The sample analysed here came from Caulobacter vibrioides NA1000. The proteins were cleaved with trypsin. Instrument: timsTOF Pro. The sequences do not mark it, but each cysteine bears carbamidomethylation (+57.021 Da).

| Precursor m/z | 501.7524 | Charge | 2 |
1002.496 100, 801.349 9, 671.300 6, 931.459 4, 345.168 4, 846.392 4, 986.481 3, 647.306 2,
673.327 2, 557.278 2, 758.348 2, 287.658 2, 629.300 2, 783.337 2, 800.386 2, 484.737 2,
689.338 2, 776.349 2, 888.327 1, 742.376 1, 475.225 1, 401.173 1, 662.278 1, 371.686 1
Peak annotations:
ion	m/z
y4²⁺	287.658
y5²⁺	345.168
y6-NH3²⁺	401.173
y4-NH3	557.278
y5	689.338
y6-NH3	801.349
y7	931.459
p	1002.496
Match: ALEDENRR
Match confidence: 90%
Formula: C39H67N15O16 | Error: +1.2 ppm | Intensity explained: 78% | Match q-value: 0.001 | Taxon: Caulobacter vibrioides | Precursor neutral mass: 1001.490 Da | Order not fixed by the main ion series: L2-E3, E5-R8